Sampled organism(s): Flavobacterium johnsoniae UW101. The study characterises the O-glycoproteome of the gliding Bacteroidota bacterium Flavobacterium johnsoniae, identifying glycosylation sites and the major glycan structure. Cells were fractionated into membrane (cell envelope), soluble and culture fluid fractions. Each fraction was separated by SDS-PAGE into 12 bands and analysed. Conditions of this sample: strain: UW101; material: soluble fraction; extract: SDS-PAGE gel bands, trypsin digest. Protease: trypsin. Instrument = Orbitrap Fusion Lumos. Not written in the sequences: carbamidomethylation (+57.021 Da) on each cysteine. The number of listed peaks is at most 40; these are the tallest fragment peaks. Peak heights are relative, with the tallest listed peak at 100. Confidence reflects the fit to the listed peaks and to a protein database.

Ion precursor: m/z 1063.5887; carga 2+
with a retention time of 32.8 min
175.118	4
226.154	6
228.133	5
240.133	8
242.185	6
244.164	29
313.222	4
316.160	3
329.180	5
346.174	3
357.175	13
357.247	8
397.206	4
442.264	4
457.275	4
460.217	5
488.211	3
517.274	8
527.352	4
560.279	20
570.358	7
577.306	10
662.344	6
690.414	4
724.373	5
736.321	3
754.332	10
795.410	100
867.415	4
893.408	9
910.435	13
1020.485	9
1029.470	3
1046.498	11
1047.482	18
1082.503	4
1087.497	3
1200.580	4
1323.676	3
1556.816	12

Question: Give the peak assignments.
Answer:
244.164 y2
357.247 y3
527.352 y5
690.414 y6
1556.816 y14
242.185 b2
313.222 b3
442.264 b4
570.358 b5
1323.676 b12
662.344 b12^2+
226.154 y2-H2O
329.180 int(KAE)
357.175 int(LDQ)
397.206 int(PALD)
457.275 int(KAEK)

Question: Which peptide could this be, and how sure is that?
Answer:
- IKAEKPALDQNDIYGILPK	confident, 99%

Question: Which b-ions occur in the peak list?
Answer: b2, b3, b4, b5 and b12.

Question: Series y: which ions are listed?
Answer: y2, y3, y5, y6 and y14.